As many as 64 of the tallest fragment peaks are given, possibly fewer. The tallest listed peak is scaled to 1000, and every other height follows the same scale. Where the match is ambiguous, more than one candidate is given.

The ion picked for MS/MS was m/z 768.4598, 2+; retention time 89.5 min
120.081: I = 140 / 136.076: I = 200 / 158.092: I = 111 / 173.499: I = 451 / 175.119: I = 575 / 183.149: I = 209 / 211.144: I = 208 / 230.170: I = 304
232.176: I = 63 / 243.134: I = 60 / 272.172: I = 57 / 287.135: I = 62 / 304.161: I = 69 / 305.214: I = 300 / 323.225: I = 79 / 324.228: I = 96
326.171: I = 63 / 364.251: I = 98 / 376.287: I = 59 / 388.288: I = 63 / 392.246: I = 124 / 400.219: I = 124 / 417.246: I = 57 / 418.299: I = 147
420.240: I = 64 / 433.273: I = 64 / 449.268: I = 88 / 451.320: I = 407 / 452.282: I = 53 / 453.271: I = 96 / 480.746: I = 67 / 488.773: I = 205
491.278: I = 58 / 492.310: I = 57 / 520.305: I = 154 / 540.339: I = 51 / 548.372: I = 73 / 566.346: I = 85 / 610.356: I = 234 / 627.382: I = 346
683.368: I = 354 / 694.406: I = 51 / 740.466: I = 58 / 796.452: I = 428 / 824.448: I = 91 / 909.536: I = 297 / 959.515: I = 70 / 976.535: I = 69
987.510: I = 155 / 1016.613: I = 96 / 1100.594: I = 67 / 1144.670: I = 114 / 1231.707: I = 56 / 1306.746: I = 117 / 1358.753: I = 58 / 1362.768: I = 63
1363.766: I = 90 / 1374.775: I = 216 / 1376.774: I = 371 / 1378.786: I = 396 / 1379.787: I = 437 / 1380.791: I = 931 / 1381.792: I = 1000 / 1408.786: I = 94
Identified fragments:
175.119: y(1) +R
304.161: y(2) +E
417.246: y(3) +L
627.382: y(5) +PL
740.466: y(6) +I
1016.613: y(8) +YL
1144.670: y(10) +GA
392.246: b(1) +[TMTpro]-S
449.268: b(2) +G
520.305: b(3) +A
683.368: b(4) +Y
796.452: b(5) +L
909.536: b(6) +I
158.092: y(1)-NH3
287.135: y(2)-NH3
400.219: y(3)-NH3
610.356: y(5)-NH3
364.251: a(1)
492.310: a(3)
324.228: int(LIP)
453.271: int(PLLE)
136.076: Imm-Y
305.214: cleaved tag
Leading candidate: [TMTpro]-SGAYLIPLLER
Estimated confidence: confident
Molecular formula: C65[13C]7H119N15[15N]2O19; Explained intensity: 36%; Protein: Probable ATP-dependent RNA helicase DDX6 (Ddx6, D3ZD73); Position in protein: 147-157; Species: Rattus norvegicus

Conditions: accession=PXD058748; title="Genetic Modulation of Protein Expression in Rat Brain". The sample derives from Rattus norvegicus. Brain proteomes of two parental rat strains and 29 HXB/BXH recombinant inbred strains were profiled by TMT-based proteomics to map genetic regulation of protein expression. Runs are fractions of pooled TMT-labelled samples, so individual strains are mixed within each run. Recorded for this sample: material: whole brain. Digested with trypsin. Fragmentation was carried out by HCD, with Orbitrap Fusion as the instrument.